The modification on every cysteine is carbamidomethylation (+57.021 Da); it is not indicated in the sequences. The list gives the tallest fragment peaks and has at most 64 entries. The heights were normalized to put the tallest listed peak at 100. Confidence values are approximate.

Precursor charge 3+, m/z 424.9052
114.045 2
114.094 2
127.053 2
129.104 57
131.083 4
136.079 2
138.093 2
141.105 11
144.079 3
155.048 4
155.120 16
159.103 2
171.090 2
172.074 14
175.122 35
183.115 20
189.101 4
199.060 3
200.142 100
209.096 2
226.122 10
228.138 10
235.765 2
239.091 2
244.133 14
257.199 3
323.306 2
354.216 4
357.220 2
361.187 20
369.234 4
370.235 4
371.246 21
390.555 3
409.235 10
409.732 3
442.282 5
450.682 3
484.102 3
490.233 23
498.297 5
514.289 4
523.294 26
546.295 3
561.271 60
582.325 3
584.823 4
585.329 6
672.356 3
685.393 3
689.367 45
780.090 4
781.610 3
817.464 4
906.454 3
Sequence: NILDKKAEADR - 99%
Calculated mass: 1271.6834 Da; Mass error: +8.2 ppm; Intensity explained: 58%; Bond coverage: 7 of 10; Protein's organism: Homo sapiens
Labelled peaks: 175.122 (y1) | 200.142 (a2) | 228.138 (b2) | 244.133 (DK internal) | 257.199 (KK internal) | 357.220 (LDK internal) | 361.187 (y3) | 409.235 (y7^2) | 490.233 (y4) | 514.289 (y9-18^2) | 523.294 (y9^2) | 561.271 (y5) | 689.367 (y6) | 817.464 (y7)

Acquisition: Species sampled: Homo sapiens. Tandem mass spectra were obtained by HCD.